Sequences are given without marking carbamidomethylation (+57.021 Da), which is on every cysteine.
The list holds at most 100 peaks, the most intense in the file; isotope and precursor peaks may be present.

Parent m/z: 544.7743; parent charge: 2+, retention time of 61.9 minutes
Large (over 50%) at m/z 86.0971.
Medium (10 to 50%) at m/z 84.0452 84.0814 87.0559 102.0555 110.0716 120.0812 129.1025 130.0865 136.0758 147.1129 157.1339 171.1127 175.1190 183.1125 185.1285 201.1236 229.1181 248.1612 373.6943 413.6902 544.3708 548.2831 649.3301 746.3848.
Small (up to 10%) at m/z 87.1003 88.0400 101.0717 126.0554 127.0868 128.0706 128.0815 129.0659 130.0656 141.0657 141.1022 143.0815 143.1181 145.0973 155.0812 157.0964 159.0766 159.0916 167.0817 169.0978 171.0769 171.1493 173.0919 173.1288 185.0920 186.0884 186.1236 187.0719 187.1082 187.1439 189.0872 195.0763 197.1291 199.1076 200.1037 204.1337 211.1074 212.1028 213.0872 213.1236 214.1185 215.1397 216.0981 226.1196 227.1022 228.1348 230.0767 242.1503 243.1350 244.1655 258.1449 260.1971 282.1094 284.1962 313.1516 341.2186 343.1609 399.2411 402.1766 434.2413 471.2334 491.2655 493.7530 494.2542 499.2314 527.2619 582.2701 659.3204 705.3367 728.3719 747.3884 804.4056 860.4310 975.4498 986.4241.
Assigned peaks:
86.0971	imm. L/I
746.3848	y7
147.1129	y1
229.1181	b2
129.1025	y1-H2O
201.1236	a2
87.0559	imm. N
130.0865	y1-NH3
84.0814	imm. K-NH3
248.1612	y2
373.6943	y7²⁺
548.2831	y5
171.1127	internal PT-CO
649.3301	y6
159.0916	imm. W
860.4310	y8
199.1076	internal PT
975.4498	y9
212.1028	internal NP
434.2413	y3
343.1609	b3
491.2655	y4
230.0767	internal N[+0.9840]N
499.2314	internal PTGGW
747.3884	y7 isotope
313.1516	internal NPT
402.1766	internal TGGW
728.3719	y7-H2O
87.1003	imm. L/I isotope
211.1074	b2-H2O
159.0766	internal TG
216.0981	internal TGG
141.0657	internal TG-H2O
Suggested sequence: LN[+0.9840]NPTGGWTK
Reliability: probable
Precursor error: +3.9 ppm | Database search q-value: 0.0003 | Source protein: Large ribosomal subunit protein uL30 (rpl-7, O01802) | Residues: 209-218 | Measured neutral mass: 1087.534 Da

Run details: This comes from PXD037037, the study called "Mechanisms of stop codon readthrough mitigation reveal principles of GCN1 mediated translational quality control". Species in the dataset: Caenorhabditis elegans and Homo sapiens. Proteins were proteolysed with trypsin. Instrument and fragmentation method: Q Exactive HF, HCD.